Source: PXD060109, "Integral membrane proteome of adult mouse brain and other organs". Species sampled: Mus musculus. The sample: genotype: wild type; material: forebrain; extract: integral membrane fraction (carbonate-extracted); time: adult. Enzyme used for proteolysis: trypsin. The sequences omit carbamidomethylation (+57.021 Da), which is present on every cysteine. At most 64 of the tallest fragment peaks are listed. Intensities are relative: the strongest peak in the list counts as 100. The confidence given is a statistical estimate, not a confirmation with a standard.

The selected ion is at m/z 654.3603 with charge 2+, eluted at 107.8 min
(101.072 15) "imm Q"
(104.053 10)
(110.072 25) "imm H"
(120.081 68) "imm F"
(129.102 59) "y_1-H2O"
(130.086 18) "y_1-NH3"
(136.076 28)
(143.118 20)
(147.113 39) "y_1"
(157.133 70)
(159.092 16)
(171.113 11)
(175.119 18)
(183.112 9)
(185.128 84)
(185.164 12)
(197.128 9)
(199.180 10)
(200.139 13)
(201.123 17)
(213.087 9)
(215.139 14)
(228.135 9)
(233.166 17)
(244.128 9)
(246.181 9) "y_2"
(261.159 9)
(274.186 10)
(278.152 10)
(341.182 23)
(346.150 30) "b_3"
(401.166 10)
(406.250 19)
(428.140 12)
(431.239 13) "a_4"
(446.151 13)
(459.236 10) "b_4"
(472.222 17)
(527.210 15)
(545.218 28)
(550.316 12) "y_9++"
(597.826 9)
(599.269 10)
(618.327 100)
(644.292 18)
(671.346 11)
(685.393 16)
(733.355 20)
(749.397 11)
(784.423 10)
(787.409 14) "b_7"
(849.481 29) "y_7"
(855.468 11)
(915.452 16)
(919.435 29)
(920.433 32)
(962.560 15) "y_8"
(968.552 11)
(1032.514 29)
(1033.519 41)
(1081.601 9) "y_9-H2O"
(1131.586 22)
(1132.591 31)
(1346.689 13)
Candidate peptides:
* [-17.0265]-QPHLSLQQFVK 0.99
Modifications: cyclisation to pyroglutamate on the N-terminus | Calculated mass: 1306.7034 Da | Precursor error: +2.0 ppm | Share of listed intensity explained: 27% | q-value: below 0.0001 | Protein: unspecific monooxygenase (Cyp2j9, Q9CRQ9) | Protein positions: 90-100 | Order not fixed by the main ion series: Q1-P2, S5-Q7, Q8-F9
Likely also present: IAVGSDADVVIWDPDKMK, 3+, precursor 653.67. Ions: b_2 185.128, y_2 278.152, y_3 406.250, y_5 618.327, y_6 733.355, y_7 919.435, y_8 1032.514, y_9 1131.586